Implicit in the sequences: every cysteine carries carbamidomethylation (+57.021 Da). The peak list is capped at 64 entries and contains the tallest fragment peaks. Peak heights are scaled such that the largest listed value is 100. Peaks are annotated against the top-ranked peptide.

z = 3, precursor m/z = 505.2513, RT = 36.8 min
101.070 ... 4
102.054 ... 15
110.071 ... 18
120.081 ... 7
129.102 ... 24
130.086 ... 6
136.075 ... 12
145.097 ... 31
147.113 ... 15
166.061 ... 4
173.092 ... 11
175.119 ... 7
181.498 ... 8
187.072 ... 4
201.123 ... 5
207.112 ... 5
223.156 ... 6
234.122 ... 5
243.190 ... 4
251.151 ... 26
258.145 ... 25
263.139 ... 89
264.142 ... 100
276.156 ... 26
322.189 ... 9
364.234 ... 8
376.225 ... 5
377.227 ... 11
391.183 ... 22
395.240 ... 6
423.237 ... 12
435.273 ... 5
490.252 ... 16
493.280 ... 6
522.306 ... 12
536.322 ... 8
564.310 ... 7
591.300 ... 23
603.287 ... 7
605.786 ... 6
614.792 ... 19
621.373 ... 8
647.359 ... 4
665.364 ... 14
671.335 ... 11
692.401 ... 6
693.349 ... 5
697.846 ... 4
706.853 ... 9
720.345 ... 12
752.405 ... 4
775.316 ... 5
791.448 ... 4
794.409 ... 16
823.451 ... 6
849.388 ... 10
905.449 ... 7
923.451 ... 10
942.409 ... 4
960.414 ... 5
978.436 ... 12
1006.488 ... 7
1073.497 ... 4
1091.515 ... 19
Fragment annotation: 102.054 -> immonium E, 110.071 -> immonium H, 129.102 -> y_1-H2O, 130.086 -> y_1-NH3, 145.097 -> a_2, 147.113 -> y_1, 173.092 -> b_2, 201.123 -> internal-TV, 223.156 -> internal-LH-CO, 251.151 -> internal-LH, 258.145 -> y_2-H2O, 276.156 -> y_2, 322.189 -> internal-ALH, 364.234 -> internal-LHL, 391.183 -> y_3, 395.240 -> a_4, 423.237 -> b_4, 435.273 -> internal-ALHL, 490.252 -> y_4, 493.280 -> internal-LHLE, 536.322 -> b_5, 591.300 -> y_5, 605.786 -> y_10-H2O 2+, 614.792 -> y_10 2+, 647.359 -> b_6-H2O, 665.364 -> b_6, 671.335 -> y_11 2+, 697.846 -> y_12-H2O 2+, 706.853 -> y_12 2+, 720.345 -> y_6, 794.409 -> b_7, 849.388 -> y_7, 905.449 -> b_8-H2O, 923.451 -> b_8, 960.414 -> y_8-H2O, 978.436 -> y_8, 1006.488 -> b_9-H2O, 1073.497 -> y_9-H2O, 1091.515 -> y_9
Interpretation: TALHLEEETVDEK - 0.99
Modified residues: none | Monoisotopic mass: 1512.7308 Da | Error: +0.9 ppm | Explained intensity: 60% | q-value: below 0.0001 | Measured neutral mass: 1512.732 Da

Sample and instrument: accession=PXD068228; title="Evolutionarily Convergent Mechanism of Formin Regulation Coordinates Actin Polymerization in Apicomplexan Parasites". Source organism: Toxoplasma gondii ME49. Bead-bound proteins boiled in reducing buffer, partly separated on 12% Bis-Tris gel, Coomassie-stained, excised, reduced, alkylated, trypsin-digested in gel; 2 h C18 nanoLC on Orbitrap Eclipse, data-dependent HCD MS2. Conditions of this sample: strain: ME49; extract: in-gel tryptic digest. The digesting enzyme was trypsin. Spectrometer: Orbitrap Eclipse.